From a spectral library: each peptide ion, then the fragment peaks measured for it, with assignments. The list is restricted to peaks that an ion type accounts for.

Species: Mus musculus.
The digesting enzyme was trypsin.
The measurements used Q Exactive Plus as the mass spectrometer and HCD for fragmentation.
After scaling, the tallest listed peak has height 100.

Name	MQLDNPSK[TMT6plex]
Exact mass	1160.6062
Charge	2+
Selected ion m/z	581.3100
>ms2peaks
moz=101.071 ab=4 assignment=imm. Q
moz=104.053 ab=46 assignment=imm. M
moz=212.102 ab=3 assignment=NP internal
moz=229.118 ab=7 assignment=LD internal
moz=230.077 ab=6 assignment=DN internal
moz=230.170 ab=64 assignment=intact tag
moz=232.111 ab=5 assignment=a2
moz=243.079 ab=17 assignment=b2-NH3
moz=260.106 ab=58 assignment=b2
moz=343.161 ab=5 assignment=LDN internal
moz=357.176 ab=4 assignment=QLD internal
moz=373.190 ab=5 assignment=b3
moz=376.275 ab=45 assignment=y1
moz=445.296 ab=3 assignment=y2-H2O
moz=463.307 ab=25 assignment=y2
moz=488.217 ab=6 assignment=b4
moz=507.277 ab=8 assignment=y7-NH3^2
moz=542.350 ab=4 assignment=y3-H2O
moz=560.359 ab=100 assignment=y3
moz=657.375 ab=4 assignment=y4-NH3
moz=674.401 ab=27 assignment=y4
moz=789.428 ab=17 assignment=y5
moz=902.512 ab=14 assignment=y6
Chance of being right: 0.99

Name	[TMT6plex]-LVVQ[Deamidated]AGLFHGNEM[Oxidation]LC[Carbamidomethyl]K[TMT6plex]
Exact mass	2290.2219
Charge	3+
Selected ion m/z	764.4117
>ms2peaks
moz=110.071 ab=88 assignment=imm. H
moz=120.081 ab=38 assignment=imm. F
moz=230.169 ab=100 assignment=intact tag
moz=315.258 ab=11 assignment=a1
moz=343.253 ab=23 assignment=b1
moz=376.274 ab=52 assignment=y1
moz=442.321 ab=21 assignment=b2
moz=536.305 ab=22 assignment=y2
moz=541.389 ab=14 assignment=b3
moz=585.297 ab=9 assignment=y8-CH4SO^2
moz=598.353 ab=7 assignment=b9^2
moz=617.298 ab=5 assignment=y8^2
moz=626.865 ab=6 assignment=b10^2
moz=649.388 ab=12 assignment=y3
moz=670.432 ab=16 assignment=b4
moz=683.885 ab=7 assignment=b11^2
moz=684.385 ab=8 assignment=b11^2 isotope
moz=732.425 ab=13 assignment=y4-CH4SO
moz=741.469 ab=10 assignment=b5
moz=743.080 ab=12 assignment=p-CH4SO^3
moz=798.489 ab=45 assignment=b6
moz=861.466 ab=6 assignment=y5-CH4SO
moz=883.578 ab=7 assignment=a7
moz=911.573 ab=33 assignment=b7
moz=975.507 ab=6 assignment=y6-CH4SO
moz=1032.530 ab=21 assignment=y7-CH4SO
moz=1058.641 ab=19 assignment=b8
Chance of being right: 0.99

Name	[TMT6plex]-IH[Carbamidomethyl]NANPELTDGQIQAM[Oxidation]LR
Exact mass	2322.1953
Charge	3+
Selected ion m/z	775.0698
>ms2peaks
moz=175.118 ab=15 assignment=y1
moz=186.087 ab=7 assignment=NA internal
moz=197.128 ab=4 assignment=LT-H2O internal
moz=199.107 ab=17 assignment=PE-CO internal
moz=212.102 ab=5 assignment=NP internal
moz=215.138 ab=4 assignment=LT internal
moz=217.081 ab=4 assignment=TD internal
moz=227.102 ab=40 assignment=PE internal
moz=230.170 ab=16 assignment=intact tag
moz=269.170 ab=72 assignment=b2^2
moz=288.202 ab=7 assignment=y2
moz=315.258 ab=8 assignment=a1
moz=326.191 ab=74 assignment=b3^2
moz=340.186 ab=12 assignment=PEL internal
moz=343.253 ab=13 assignment=b1
moz=361.710 ab=52 assignment=b4^2
moz=371.239 ab=4 assignment=y3-CH4SO
moz=409.727 ab=4 assignment=b5-H2O^2
moz=410.218 ab=19 assignment=b5-NH3^2
moz=418.731 ab=100 assignment=b5^2
moz=442.276 ab=9 assignment=y4-CH4SO
moz=467.258 ab=23 assignment=b6^2
moz=494.210 ab=6 assignment=H[Carbamidomethyl]NAN internal
moz=506.274 ab=9 assignment=y4
moz=509.337 ab=4 assignment=a2
moz=523.265 ab=16 assignment=b7-NH3^2
moz=531.779 ab=28 assignment=b7^2
moz=537.333 ab=11 assignment=b2
moz=570.334 ab=16 assignment=y5-CH4SO
moz=588.320 ab=4 assignment=b8^2
moz=634.332 ab=12 assignment=y5
moz=651.375 ab=15 assignment=b3
moz=683.418 ab=15 assignment=y6-CH4SO
moz=694.418 ab=5 assignment=a4
moz=722.412 ab=18 assignment=b4
moz=747.416 ab=6 assignment=y6
moz=808.460 ab=6 assignment=a5
moz=811.475 ab=4 assignment=y7-CH4SO
moz=819.431 ab=5 assignment=b5-NH3
moz=836.454 ab=43 assignment=b5
moz=868.496 ab=25 assignment=y8-CH4SO
moz=932.495 ab=9 assignment=y8
moz=983.524 ab=15 assignment=y9-CH4SO
moz=1047.522 ab=5 assignment=y9
moz=1062.547 ab=5 assignment=b7
moz=1084.570 ab=22 assignment=y10-CH4SO
moz=1148.563 ab=7 assignment=y10
moz=1197.656 ab=11 assignment=y11-CH4SO
moz=1261.657 ab=4 assignment=y11
moz=1423.754 ab=4 assignment=y13-CH4SO
moz=1424.758 ab=5 assignment=y13-CH4SO isotope
Chance of being right: 0.90